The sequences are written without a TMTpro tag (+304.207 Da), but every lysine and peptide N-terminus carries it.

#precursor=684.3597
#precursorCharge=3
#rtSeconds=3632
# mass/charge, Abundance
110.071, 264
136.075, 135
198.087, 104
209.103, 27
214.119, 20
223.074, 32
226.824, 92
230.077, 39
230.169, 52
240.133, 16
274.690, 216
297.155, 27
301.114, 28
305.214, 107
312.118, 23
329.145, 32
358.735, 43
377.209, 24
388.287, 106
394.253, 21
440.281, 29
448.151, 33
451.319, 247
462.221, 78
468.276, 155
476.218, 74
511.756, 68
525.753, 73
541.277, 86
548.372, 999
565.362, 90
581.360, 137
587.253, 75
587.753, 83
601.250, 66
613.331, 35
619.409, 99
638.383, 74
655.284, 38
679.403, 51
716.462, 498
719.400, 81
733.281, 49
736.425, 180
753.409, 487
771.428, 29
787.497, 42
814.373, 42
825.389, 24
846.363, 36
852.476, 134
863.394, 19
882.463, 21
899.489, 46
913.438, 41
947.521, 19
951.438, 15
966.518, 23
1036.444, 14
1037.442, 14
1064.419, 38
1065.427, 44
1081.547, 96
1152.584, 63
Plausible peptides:
1. YLGDVNDAYGNNK, probability 99%
Mods: only the fixed ones; Error: -2.1 ppm; Protein: YceI protein (yceI, Q6MP59); Residues the ladder does not order: none
Fragment assignments:
136.075,immonium Y
301.114,internal-NDA
305.214,tag ion
329.145,internal-DVN
440.281,a1+
451.319,y1+
468.276,b1+
565.362,y2+
581.360,b2+
638.383,b3+
679.403,y3+
719.400,y4-NH3+
736.425,y4+
753.409,b4+
852.476,b5+
882.463,y5-NH3+
899.489,y5+
966.518,b6+
1081.547,b7+
1152.584,b8+

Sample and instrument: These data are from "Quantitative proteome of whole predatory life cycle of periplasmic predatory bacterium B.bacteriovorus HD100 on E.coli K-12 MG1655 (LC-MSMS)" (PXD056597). The specimen is from Bdellovibrio bacteriovorus HD100. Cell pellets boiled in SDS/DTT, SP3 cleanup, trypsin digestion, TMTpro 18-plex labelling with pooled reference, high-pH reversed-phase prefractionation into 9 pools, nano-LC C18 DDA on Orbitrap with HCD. Recorded for this sample: strain: HD100 and K-12 MG1655; material: cell pellet; genotype: wild type; medium: Ca/HEPES buffer. Protein digestion was performed with trypsin. Note that the instrument was Orbitrap Fusion Lumos.